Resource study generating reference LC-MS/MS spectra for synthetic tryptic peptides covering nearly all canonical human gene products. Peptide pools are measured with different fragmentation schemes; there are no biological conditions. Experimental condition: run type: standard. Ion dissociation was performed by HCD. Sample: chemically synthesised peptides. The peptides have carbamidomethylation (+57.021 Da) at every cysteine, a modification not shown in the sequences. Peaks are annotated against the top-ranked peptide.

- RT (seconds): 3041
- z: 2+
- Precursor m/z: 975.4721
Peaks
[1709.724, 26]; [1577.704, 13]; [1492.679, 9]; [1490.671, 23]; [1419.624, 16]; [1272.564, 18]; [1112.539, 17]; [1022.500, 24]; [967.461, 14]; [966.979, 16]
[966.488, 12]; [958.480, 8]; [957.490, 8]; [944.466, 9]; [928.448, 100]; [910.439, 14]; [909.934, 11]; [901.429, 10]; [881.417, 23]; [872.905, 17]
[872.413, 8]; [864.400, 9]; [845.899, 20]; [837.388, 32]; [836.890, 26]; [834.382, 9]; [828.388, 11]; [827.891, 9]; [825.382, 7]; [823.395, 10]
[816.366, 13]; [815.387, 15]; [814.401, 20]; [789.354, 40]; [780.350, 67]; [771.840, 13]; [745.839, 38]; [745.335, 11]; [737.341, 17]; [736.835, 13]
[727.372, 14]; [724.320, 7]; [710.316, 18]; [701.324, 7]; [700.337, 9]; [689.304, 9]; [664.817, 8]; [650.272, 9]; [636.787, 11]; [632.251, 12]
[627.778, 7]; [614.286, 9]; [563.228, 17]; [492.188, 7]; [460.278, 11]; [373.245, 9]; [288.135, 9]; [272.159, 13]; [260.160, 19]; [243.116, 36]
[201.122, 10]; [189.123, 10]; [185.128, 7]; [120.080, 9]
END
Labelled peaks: 120.080 [imm(F)], 185.128 [LA internal], 189.123 [y2], 201.122 [a2], 260.160 [y3], 272.159 [ASL internal], 373.245 [y4], 460.278 [y5], 492.188 [PSCF internal], 563.228 [PSCFA internal], 614.286 [b5], 627.778 [b11-H2O 2+], 636.787 [b11 2+], 701.324 [b12-H2O 2+], 710.316 [b12 2+], 727.372 [b6], 736.835 [b13-H2O 2+], 737.341 [b13-H2O 2+ isotope], 745.839 [b13 2+], 780.350 [b14-H2O 2+], 789.354 [b14 2+], 814.401 [b7], 836.890 [b15-H2O 2+], 837.388 [b15-NH3 2+], 845.899 [b15 2+], 872.413 [b16-H2O 2+], 872.905 [b16-NH3 2+], 881.417 [b16 2+], 909.934 [b17 2+], 910.439 [b8-H2O], 928.448 [b8], 1022.500 [y10], 1112.539 [b10], 1272.564 [b11], 1419.624 [b12], 1490.671 [b13], 1577.704 [b14]
Proposed sequence: LDDNRLSNPSCFASLAGL
ID confidence: almost certain, 99%
Intensity explained: 70%
Neutral mass: 1948.930 Da
Residues whose order the peaks leave open: L1-R5, P9-S10